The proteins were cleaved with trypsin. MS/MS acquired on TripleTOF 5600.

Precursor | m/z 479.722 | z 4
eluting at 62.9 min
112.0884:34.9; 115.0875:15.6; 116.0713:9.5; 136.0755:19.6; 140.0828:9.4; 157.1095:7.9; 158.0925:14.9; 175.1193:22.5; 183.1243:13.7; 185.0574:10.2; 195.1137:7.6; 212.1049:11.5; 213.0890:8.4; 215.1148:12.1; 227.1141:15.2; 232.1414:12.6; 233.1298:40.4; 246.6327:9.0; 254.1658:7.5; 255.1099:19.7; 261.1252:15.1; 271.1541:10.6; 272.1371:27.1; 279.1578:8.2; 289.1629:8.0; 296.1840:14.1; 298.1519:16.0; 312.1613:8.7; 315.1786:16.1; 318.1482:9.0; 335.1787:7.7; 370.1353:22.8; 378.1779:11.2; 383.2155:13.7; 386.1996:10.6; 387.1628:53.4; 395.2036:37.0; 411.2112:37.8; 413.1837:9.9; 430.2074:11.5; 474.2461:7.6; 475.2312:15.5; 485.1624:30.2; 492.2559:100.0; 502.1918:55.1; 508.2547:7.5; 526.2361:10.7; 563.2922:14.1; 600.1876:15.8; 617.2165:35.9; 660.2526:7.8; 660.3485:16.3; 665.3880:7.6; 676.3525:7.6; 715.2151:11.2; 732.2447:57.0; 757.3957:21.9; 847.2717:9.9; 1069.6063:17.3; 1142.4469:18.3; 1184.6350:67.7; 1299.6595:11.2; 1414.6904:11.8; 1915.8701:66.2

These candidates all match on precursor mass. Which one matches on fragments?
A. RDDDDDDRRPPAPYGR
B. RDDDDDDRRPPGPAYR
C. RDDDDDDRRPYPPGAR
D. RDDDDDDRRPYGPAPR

Which one? A, RDDDDDDRRPPAPYGR. Matching the b and y ions to the spectrum gives 18 for A, 14 for B, 13 for C and 13 for D.

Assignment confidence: 99%
Explained peaks: 175.1193 y1 +R | 232.1414 y2 +G | 395.2036 y3 +Y | 492.2559 y4 +P | 246.6327 y4++ | 563.2922 y5 +A | 660.3485 y6 +P | 757.3957 y7 +P | 1069.6063 y9 +RR | 1184.6350 y10 +D | 1299.6595 y11 +D | 1414.6904 y12 +D | 272.1371 b2 +RD | 387.1628 b3 +D | 502.1918 b4 +D | 617.2165 b5 +D | 732.2447 b6 +D | 847.2717 b7 +D | 157.1095 y1-H2O | 158.0925 y1-NH3 | 215.1148 y2-NH3 | 378.1779 y3-NH3 | 474.2461 y4-H2O | 475.2312 y4-NH3 | 255.1099 b2-NH3 | 370.1353 b3-NH3 | 485.1624 b4-NH3 | 600.1876 b5-NH3 | 715.2151 b6-NH3 | 1142.4469 b9-NH3 | 1915.8701 precursor | 195.1137 int. PP | 233.1298 int. PY-CO | 261.1252 int. PY | 318.1482 int. PYG | 112.0884 Imm-R-NH3 | 136.0755 Imm-Y